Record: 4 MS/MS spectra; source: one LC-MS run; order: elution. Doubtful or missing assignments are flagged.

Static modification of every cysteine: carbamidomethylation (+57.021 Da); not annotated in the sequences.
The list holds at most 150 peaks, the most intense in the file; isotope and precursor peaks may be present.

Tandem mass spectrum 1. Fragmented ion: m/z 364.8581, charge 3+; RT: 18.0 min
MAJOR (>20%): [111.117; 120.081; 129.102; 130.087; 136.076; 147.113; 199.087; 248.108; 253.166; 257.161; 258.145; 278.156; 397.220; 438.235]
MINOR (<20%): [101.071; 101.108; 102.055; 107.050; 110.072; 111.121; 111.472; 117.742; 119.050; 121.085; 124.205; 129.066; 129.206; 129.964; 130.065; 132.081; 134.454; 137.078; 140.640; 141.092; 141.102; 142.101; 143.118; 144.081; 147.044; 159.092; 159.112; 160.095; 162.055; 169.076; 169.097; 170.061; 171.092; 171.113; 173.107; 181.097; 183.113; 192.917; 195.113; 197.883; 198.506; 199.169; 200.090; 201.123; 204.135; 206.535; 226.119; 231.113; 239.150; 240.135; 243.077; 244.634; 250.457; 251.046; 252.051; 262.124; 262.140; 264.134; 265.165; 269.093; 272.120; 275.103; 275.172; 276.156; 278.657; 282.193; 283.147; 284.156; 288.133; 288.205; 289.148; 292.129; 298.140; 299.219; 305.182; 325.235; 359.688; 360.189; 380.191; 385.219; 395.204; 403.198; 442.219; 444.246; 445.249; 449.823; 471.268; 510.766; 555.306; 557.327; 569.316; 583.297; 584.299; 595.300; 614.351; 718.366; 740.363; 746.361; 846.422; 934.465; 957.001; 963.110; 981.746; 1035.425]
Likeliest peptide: unassigned
Neutral mass: 1091.552 Da

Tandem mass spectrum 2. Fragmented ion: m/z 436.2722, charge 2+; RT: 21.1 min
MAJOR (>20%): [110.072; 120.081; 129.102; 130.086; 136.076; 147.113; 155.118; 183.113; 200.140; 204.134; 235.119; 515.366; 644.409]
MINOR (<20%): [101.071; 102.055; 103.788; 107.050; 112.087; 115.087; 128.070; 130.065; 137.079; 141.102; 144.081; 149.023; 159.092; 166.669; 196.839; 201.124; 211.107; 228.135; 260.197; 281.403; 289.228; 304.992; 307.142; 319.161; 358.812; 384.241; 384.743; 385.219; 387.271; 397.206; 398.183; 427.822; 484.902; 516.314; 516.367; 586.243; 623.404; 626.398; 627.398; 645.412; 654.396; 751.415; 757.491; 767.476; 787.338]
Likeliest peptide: NIEVRLK 85%
Elemental formula: C38H70N12O11; Explained intensity: 49%; Protein: Nucleoprotein TPR (Tpr, F6ZDS4); Neutral mass: 870.530 Da; Stretches of unproven order: V4-R5
Fragment matches: 102.055 [immonium E], 112.087 [immonium R-NH3], 129.102 [y1-H2O+], 130.086 [y1-NH3+], 147.113 [y1+], 200.140 [a2+], 211.107 [b2-NH3+], 228.135 [b2+], 260.197 [y2+], 385.219 [internal EVR], 515.366 [y4+], 516.367 [y4+ M+1], 626.398 [y5-H2O+], 627.398 [y5-H2O+ M+1], 644.409 [y5+], 645.412 [y5+ M+1], 757.491 [y6+]

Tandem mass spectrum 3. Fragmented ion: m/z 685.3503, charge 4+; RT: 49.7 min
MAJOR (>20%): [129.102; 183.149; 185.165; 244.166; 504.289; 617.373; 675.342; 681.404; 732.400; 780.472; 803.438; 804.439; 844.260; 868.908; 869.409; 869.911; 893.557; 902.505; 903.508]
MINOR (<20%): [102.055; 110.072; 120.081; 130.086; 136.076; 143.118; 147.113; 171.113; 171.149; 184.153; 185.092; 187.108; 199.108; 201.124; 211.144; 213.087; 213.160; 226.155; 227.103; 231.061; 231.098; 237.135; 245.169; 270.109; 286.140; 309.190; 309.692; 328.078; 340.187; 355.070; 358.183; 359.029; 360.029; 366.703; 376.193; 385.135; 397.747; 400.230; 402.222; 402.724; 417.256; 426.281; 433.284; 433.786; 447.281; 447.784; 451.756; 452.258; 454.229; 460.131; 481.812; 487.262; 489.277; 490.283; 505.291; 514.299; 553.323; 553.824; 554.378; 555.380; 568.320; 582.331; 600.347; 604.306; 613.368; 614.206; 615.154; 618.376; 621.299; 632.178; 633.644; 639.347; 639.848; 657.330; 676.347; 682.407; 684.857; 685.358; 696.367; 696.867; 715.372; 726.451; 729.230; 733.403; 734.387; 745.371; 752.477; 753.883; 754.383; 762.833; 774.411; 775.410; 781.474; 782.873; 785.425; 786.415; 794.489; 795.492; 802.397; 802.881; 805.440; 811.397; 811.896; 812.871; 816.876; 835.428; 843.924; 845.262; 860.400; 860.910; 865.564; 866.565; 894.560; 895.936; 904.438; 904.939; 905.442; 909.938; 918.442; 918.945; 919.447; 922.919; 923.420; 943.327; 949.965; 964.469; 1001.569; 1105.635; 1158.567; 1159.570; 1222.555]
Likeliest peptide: unidentified
Neutral mass: 2737.372 Da
Some peaks fit a peptide that may have been co-isolated: VLGRKPELPDGDNDDDVVADISNRK, charge 4, m/z 685.10; its peaks: 147.113 [y1+], 213.160 [b2+], 417.256 [y3+], 426.281 [b4+], 504.289 [y4+], 554.378 [b5+], 617.373 [y5+], 732.400 [y6+], 780.472 [b7+], 803.438 [y7+], 893.557 [b8+], 902.505 [y8+], 1001.569 [y9+], 1105.635 [b10+]

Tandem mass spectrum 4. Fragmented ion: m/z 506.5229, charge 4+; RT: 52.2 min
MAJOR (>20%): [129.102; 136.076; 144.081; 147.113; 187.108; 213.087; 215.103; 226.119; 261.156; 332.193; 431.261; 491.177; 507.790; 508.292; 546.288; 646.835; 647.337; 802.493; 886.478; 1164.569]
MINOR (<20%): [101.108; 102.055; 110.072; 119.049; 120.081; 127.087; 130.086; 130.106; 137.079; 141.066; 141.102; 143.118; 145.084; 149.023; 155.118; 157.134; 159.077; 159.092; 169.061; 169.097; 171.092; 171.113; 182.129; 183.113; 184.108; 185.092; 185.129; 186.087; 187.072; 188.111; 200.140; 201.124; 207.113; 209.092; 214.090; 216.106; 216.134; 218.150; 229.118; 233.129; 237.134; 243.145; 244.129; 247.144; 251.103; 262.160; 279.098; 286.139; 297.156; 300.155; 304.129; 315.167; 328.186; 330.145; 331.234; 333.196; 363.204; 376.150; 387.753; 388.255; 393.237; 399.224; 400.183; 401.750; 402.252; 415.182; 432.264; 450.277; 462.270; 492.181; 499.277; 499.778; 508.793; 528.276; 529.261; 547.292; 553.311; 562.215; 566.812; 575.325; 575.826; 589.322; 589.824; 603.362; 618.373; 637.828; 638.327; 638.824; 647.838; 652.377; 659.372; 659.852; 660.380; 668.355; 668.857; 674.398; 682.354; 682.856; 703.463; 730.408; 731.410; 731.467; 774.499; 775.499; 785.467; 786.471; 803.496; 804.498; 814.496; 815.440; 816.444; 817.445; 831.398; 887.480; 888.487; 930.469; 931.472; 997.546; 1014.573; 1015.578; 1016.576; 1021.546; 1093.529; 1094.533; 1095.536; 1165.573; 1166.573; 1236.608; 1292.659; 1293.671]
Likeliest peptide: unidentified
Neutral mass: 2022.062 Da

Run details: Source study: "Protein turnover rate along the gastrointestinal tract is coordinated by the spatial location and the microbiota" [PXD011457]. organism=Mus musculus. The study measures protein turnover and expression of intestinal epithelial cell proteins in mice by in vivo stable isotope labelling over time. Five intestinal segments are compared, and germ-free mice are compared with conventionally raised mice. Experimental condition: fraction: SAX fraction pH 3. Enzyme: trypsin. Fragmentation | HCD.